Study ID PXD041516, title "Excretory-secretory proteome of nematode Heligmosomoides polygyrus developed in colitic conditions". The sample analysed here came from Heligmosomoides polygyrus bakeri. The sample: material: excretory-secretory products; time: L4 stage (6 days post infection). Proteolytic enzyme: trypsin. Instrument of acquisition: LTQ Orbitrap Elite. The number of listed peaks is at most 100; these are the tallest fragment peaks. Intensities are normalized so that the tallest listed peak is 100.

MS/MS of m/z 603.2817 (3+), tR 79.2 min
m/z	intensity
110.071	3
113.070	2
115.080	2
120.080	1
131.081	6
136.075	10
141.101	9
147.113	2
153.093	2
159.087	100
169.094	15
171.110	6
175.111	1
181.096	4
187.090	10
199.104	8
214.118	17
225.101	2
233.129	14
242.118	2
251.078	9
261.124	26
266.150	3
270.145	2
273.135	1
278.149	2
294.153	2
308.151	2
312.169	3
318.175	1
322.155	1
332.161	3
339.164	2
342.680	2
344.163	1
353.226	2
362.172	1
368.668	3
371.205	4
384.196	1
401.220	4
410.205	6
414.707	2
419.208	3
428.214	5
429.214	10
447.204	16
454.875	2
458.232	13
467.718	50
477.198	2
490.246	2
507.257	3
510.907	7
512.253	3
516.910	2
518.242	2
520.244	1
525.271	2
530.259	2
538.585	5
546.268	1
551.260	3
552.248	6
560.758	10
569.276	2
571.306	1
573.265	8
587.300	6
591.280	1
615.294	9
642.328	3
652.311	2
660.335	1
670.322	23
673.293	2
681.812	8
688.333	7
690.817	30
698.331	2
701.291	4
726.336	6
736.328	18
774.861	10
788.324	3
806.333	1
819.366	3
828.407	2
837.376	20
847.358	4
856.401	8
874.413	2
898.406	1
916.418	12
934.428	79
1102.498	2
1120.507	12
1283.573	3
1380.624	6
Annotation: 147.11 -> y1; 371.21 -> y3; 573.27 -> y5; 736.33 -> y6; 368.67 -> y6++; 837.38 -> y7; 934.43 -> y8; 467.72 -> y8++; 1120.51 -> y9; 560.76 -> y9++; 1283.57 -> y10; 1380.62 -> y11; 690.82 -> y11++; 726.34 -> y12++; 774.86 -> y13++; 516.91 -> y13+++; 428.21 -> b5; 525.27 -> b6; 688.33 -> b7; 874.41 -> b8; 819.37 -> y7-H2O; 916.42 -> y8-H2O; 1102.50 -> y9-H2O; 552.25 -> y9-NH3++; 681.81 -> y11-H2O++; 339.16 -> b4-H2O; 410.21 -> b5-H2O; 507.26 -> b6-H2O; 670.32 -> b7-H2O; 856.40 -> b8-H2O; 131.08 -> a2; 660.34 -> a7; 233.13 -> PY-CO internal; 261.12 -> PY internal; 266.15 -> PAP internal; 270.15 -> TPA internal; 332.16 -> APY internal; 344.16 -> PTY-H2O internal; 362.17 -> PTY internal; 429.21 -> PAPY internal; 447.20 -> PYW internal; 477.20 -> PTYD internal; 518.24 -> APYW internal; 615.29 -> PAPYW internal; 701.29 -> PTYDSH internal; 110.07 -> immonium H; 136.08 -> immonium Y
Potential peptides:
1) TGTPAPYWPTYDSHSK - 99%
PTMs: none; Precursor mass error: +1.1 ppm; Bond coverage: 11 of 15; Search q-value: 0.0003; Measured neutral mass: 1806.823 Da; Order not shown by the fragments: T1-T3, D12-S13, H14-S15